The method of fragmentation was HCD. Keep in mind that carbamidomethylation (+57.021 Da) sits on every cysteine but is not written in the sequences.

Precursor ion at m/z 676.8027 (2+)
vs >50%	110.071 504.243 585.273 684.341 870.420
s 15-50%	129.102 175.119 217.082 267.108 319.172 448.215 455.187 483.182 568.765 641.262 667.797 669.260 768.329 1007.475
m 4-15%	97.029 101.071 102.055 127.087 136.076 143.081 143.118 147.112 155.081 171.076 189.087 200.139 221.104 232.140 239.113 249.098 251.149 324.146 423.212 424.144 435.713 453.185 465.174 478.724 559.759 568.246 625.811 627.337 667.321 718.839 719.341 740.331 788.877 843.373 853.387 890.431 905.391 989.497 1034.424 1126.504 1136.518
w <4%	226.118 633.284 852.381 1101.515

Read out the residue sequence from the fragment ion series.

With a charge of 2+, the precursor at m/z 676.8027 amounts to 1351.591 Da as a neutral molecule.

Series: y; read from: C-terminus; start: water plus a proton (19.018):
y1 175.119: +156.101 = R
y2 232.140: +57.021 = G
y3 319.172: +87.032 = S
y4 448.215: +129.043 = E
y5 585.273: +137.058 = H
y6 684.341: +99.068 = V
y7 870.420: +186.079 = W
y8 1007.475: +137.055 = H
y9 1136.518: +129.043 = E
Mass difference, last y ion to MH+: 216.08 = a gap, perhaps D + T, or E + S

The b ions, taken from the N-terminus, build up from a proton (1.007):
b2 217.082: +216.075 = a gap, perhaps D + T, or E + S
b4 483.182: +266.100 = a gap, perhaps E + H
b5 669.260: +186.078 = W
b6 768.329: +99.069 = V
b7 905.391: +137.062 = H
b8 1034.424: +129.033 = E
MH+ less water exceeds the last b ion by 300.16, corresponding to unidentified residues

Reading, N- to C-terminus: [gap 216.075]EHWVHESGR (unresolved stretches are given as masses).

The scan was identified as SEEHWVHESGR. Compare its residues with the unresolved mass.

SE weighs 216.075, for the gap of 216.075.
The whole peptide comes to 1351.591 Da, against 1351.591 measured.

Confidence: very high
Labelled peaks: 102.055 imm. E, 110.071 imm. H, 175.119 y1, 189.087 a2, 217.082 b2, 232.140 y2, 239.113 int. EH-CO, 249.098 int. EH-H2O, 267.108 int. EH, 319.172 y3, 324.146 int. HW, 423.212 int. HWV, 435.713 y7++, 448.215 y4, 453.185 int. EHW, 455.187 a4, 465.174 b4-H2O, 483.182 b4, 504.243 y8++, 559.759 y9-H2O++, 568.246 y5-NH3, 568.765 y9++, 585.273 y5, 633.284 y10++, 641.262 a5, 667.321 y6-NH3, 667.797 precursor-H2O++, 669.260 b5, 684.341 y6, 740.331 a6, 768.329 b6, 853.387 y7-NH3, 870.420 y7, 905.391 b7, 1007.475 y8, 1034.424 b8, 1136.518 y9